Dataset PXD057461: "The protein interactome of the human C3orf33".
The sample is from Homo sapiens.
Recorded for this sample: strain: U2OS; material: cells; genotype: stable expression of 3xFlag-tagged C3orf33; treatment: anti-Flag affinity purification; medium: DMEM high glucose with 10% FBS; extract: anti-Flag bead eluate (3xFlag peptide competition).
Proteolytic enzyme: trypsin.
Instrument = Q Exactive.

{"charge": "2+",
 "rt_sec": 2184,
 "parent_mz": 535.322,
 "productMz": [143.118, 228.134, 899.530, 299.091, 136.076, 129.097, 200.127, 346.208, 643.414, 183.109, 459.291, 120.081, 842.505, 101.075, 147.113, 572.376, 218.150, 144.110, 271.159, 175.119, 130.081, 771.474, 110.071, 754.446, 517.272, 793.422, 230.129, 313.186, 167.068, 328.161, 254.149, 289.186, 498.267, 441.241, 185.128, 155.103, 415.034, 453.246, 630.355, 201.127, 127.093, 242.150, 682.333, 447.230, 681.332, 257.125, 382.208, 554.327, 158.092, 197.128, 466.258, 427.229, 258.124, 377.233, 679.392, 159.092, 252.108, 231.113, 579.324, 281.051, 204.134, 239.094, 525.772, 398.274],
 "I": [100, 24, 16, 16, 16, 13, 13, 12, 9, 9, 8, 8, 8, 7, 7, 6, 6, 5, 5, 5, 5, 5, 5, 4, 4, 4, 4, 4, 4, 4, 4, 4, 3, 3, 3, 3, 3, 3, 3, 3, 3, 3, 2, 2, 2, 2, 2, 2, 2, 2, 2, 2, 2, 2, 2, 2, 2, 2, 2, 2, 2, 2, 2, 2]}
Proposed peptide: (+57.02)-LGAQALLGAAK
Match confidence: 0.85
Other candidates: none of these (0.15)
Modifications: carbamidomethylation on the N-terminus; Molecular formula: C47H84N14O14; Monoisotopic mass: 1068.6291 Da; Explained intensity: 55%; Bonds covered: 10 of 10; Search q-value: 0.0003; Residues whose order the peaks leave open: none
Peaks accounted for: a1 = 143.118, b2 = 228.134, y10 = 899.530, y4 = 346.208, y7 = 643.414, y5 = 459.291, y9 = 842.505, y1 = 147.113, y6 = 572.376, y2 = 218.150, y8 = 771.474, y8-NH3 = 754.446, internal-QAL = 313.186, internal-GAQA = 328.161, y3 = 289.186, b5 = 498.267, internal-AL = 185.128, internal-LGA = 242.150, internal-GAQ = 257.125, b4 = 427.229